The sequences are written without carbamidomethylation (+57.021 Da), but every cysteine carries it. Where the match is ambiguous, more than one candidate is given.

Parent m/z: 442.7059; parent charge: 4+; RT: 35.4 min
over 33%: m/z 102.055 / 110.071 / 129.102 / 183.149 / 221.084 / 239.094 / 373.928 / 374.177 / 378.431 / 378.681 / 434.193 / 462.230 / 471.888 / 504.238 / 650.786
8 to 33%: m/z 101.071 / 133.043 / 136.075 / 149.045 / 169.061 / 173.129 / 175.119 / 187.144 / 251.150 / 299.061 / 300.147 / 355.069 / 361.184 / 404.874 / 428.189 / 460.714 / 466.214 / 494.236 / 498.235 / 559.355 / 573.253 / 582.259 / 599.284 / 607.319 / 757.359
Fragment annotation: 175.119: y1, 361.184: y3, 462.230: y4, 599.284: y5, 300.147: y5²⁺, 757.359: y7, 460.714: y8²⁺, 582.259: y10²⁺, 650.786: y11²⁺, 434.193: y11³⁺, 471.888: y12³⁺, 504.238: y13³⁺, 378.431: y13⁴⁺, 573.253: y10-H2O²⁺, 169.061: b2-H2O, 102.055: a1, 251.150: IH internal, 494.236: IHEN internal, 110.071: H immonium, 136.075: Y immonium, 378.681: y13⁴⁺ iso1
Sequences that fit:
1. EGAPIHENYGTHTGER - high, 99%
Modifications: none
Chemical formula: C74H110N24O27
Explained intensity: 61%
Bonds covered: 10 of 15
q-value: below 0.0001

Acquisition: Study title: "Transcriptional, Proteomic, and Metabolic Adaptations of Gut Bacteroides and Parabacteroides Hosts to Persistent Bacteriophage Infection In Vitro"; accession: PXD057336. Proteolysis: trypsin. Data were collected with HCD fragmentation on Orbitrap Exploris 480.